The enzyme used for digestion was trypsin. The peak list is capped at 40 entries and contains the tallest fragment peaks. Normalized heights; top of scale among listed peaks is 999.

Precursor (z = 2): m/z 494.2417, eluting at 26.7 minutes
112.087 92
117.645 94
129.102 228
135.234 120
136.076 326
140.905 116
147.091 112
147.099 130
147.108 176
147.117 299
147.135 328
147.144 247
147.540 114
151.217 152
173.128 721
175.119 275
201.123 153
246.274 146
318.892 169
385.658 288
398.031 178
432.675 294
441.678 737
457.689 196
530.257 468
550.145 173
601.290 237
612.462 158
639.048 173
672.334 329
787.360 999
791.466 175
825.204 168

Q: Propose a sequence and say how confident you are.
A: SIDAAPEER
Chance of being right: 0.99

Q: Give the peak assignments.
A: 175.119 y1 | 530.257 y4 | 601.290 y5 | 672.334 y6 | 787.360 y7 | 201.123 b2 | 173.128 a2 | 112.087 R-NH3 immonium

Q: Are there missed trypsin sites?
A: No site was missed.

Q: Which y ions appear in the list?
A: y1, y4, y5, y6 and y7.

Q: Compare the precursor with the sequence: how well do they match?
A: m/z calculated: 494.2407. Resulting error: +2.0 ppm.

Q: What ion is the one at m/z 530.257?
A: m/z 530.257 is due to y4, that is, the last 4 residues (PEER), charge 1+.